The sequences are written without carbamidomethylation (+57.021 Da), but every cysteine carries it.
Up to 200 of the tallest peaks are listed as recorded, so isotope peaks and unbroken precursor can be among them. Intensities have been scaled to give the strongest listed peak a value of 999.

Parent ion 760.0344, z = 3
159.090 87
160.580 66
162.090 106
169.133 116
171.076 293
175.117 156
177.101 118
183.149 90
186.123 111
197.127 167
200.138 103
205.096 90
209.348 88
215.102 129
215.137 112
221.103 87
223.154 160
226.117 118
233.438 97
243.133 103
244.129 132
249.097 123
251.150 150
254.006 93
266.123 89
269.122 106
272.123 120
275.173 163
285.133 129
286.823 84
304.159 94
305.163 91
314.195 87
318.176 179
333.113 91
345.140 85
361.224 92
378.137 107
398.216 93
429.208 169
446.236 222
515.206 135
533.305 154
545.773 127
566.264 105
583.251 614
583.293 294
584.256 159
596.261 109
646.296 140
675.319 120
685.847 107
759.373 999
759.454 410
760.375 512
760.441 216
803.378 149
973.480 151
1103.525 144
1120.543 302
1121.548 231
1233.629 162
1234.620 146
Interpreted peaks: y3 at 318.18, y4 at 446.24, y5 at 583.29, y8 at 973.48, y9 at 1120.54, y10 at 1233.63, y11^2+ at 685.85, b2 at 171.08, b3 at 272.12, b5 at 515.21, y2-18 at 186.12, y4-17 at 429.21, y5-17 at 566.26, y9-17 at 1103.53, b6-18 at 596.26, a3 at 244.13, int TQD at 345.14, int FHI at 398.22, y9 isotope at 1121.55
Proposed peptide: [Delta:H(2)C(2)]-SGTQDVFFHIFNYLHQNGK
P(correct): 80%

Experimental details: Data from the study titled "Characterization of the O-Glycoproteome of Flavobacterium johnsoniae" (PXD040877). Derived from Flavobacterium johnsoniae UW101. The sample: strain: UW101; material: soluble fraction; extract: SDS-PAGE gel bands, trypsin digest. Peptides were produced with trypsin as the protease. The experiment used Orbitrap Fusion Lumos as its mass spectrometer.